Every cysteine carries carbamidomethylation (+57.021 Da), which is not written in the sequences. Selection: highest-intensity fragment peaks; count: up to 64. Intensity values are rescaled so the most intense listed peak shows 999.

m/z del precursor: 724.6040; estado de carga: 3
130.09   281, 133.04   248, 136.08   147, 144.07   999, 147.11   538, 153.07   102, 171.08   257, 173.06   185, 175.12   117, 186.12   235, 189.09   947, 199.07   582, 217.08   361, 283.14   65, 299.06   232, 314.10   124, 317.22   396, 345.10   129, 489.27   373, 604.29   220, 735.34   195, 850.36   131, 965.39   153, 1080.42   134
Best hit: DTDGDGKGDACDDDMDGDGIK [high]
Mods: only the fixed ones | Matched intensity: 73% | Cleavages seen: 9 of 20 | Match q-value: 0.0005 | Species: Equus caballus | Precursor neutral mass: 2170.790 Da | Residues the ladder does not order: D1-T2, D3-C11, G17-D18, G19-I20
Ion assignments: 130.09 (y1-NH3), 133.04 (C(cam) immonium), 147.11 (y1), 173.06 (internal DG), 186.12 (internal GK), 189.09 (a2), 199.07 (b2-H2O), 217.08 (b2), 314.10 (b3-H2O), 317.22 (y3), 345.10 (internal DGDG), 489.27 (y5), 604.29 (y6), 735.34 (y7), 850.36 (y8), 965.39 (y9), 1080.42 (y10)

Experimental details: The sample material stems from Equus caballus. Recorded for this sample: material: synovial fluid; health: healthy; collection: post mortem, abattoir; extract: ProteoMiner low-abundance protein enrichment, on-bead tryptic digest. Peptides were generated by digestion with trypsin. The mass spectrometer used for acquisition was Q Exactive.